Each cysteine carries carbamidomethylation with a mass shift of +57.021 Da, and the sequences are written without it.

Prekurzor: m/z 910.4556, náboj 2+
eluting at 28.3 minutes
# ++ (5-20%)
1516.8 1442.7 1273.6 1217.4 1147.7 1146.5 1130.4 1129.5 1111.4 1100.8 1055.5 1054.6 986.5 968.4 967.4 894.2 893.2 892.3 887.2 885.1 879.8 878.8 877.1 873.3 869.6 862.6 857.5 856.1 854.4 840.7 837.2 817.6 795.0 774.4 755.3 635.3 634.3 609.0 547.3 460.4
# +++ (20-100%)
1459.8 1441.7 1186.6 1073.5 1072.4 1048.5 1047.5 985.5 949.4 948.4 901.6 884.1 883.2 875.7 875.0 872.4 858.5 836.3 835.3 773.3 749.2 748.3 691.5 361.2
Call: GLETSDAVVLSGGSSVGER [very high, 99%]
Elemental formula: C74H126N22O31; Calculated mass: 1818.8959 Da; Bonds covered: 9 of 18; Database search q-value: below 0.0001; Precursor neutral mass: 1818.897 Da; Order not shown by the fragments: G1-A7, S15-V16, E18-R19
Assigned peaks:
y3+ 361.2
y5+ 547.3
y6+ 634.3
y8+ 748.3
y8+ iso1 749.2
b8-H2O+ 755.3
b8+ 773.3
b8+ iso1 774.4
y9+ 835.3
y9+ iso1 836.3
b9-H2O+ 854.4
b9+ 872.4
b9+ iso1 873.3
precursor-H2O++ 901.6
y10+ 948.4
y10+ iso1 949.4
b10-H2O+ 967.4
b10-H2O+ iso1 968.4
b10+ 985.5
b10+ iso1 986.5
y11+ 1047.5
y11+ iso1 1048.5
b11-H2O+ 1054.6
b11+ 1072.4
b11+ iso1 1073.5
b12-H2O+ 1111.4
y12+ 1146.5
b13+ 1186.6
b14+ 1273.6
b16-H2O+ 1441.7
b16-H2O+ iso1 1442.7
b16+ 1459.8
b17+ 1516.8

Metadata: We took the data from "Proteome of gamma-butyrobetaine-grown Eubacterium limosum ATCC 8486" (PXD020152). Biological source: Eubacterium limosum. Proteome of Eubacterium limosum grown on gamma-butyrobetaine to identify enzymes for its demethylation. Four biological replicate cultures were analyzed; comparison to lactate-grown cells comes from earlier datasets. The sample: strain: ATCC 8486; genome: CP019962.1; material: cells; treatment: gamma-butyrobetaine as growth substrate; dose: 50 mM; medium: defined anaerobic low salt medium. Digest: trypsin. Mass spectrometer used: Orbitrap Fusion. MS2 resolution: low (0.5 m/z tolerance).